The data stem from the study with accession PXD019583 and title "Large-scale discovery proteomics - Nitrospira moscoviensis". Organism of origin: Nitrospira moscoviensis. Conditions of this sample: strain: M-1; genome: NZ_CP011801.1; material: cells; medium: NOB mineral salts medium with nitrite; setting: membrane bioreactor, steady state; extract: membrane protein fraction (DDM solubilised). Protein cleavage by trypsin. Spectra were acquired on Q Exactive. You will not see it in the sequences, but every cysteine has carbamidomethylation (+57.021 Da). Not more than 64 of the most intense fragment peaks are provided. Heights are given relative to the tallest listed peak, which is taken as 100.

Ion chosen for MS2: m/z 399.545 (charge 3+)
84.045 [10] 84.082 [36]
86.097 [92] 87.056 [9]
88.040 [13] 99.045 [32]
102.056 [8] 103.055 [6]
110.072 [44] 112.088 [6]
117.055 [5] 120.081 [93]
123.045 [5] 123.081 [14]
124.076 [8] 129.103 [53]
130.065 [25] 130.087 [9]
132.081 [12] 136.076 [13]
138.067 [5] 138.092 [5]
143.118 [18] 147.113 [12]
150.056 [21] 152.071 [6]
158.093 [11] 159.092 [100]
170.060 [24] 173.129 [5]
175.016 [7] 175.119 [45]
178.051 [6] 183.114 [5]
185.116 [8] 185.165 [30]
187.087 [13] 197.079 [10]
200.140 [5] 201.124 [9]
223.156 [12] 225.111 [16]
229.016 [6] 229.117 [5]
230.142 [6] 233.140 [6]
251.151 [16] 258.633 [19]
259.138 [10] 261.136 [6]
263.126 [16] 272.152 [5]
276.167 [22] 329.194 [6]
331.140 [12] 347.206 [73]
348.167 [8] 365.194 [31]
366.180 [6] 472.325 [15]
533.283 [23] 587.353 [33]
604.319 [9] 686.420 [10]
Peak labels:
- y1 +R, 175.12
- y2 +T, 276.17
- y3 +A, 347.21
- y4 +W, 533.28
- y5 +A, 604.32
- b2 +N(deam)L, 229.12
- b3 +H, 366.18
- y1-NH3, 158.09
- y2-NH3, 259.14
- y3-H2O, 329.19
- y4-NH3++, 258.63
- b3-H2O, 348.17
- a1, 88.04
- a2, 201.12
- int(LH-CO), 223.16
- int(LH), 251.15
- int(HIN), 365.19
- imm(L/I), 86.10
- imm(N), 87.06
- imm(H), 110.07
- imm(R-NH3), 112.09
- imm(W), 159.09
Candidate sequences:
- N(deam)LHINAWATR (prob. 0.65)
- NLHIN(deam)AWATR (prob. 0.30)
The peaks do not settle the modification site.
Species: Nitrospira moscoviensis
Neutral mass: 1195.613 Da